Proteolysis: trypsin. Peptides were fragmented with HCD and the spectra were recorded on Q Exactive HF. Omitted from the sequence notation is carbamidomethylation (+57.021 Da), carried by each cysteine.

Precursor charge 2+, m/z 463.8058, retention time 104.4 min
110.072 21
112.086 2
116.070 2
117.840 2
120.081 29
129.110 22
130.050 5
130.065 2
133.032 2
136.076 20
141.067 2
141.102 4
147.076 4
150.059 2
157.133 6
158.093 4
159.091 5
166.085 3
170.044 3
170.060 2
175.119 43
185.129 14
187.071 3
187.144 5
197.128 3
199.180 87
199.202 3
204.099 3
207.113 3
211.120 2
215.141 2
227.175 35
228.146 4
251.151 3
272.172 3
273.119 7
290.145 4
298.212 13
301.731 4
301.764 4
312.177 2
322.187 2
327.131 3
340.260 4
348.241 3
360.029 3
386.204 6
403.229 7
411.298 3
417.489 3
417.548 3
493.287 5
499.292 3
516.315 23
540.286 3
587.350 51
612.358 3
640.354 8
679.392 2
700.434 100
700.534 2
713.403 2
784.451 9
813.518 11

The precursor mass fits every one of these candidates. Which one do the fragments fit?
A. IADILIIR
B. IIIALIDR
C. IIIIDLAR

IIIALIDR, listed as B. Tally of matched b and y ions: 3 for A, 10 for B and 6 for C.

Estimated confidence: confident
Ions assigned: 112.086 [imm R-NH3]; 157.133 [internal IA-CO]; 158.093 [y1-NH3]; 175.119 [y1]; 185.129 [internal IA]; 199.180 [a2]; 227.175 [b2]; 273.119 [y2-NH3]; 290.145 [y2]; 298.212 [internal IIA]; 340.260 [b3]; 386.204 [y3-NH3]; 403.229 [y3]; 411.298 [b4]; 499.292 [y4-NH3]; 516.315 [y4]; 587.350 [y5]; 700.434 [y6]; 813.518 [y7]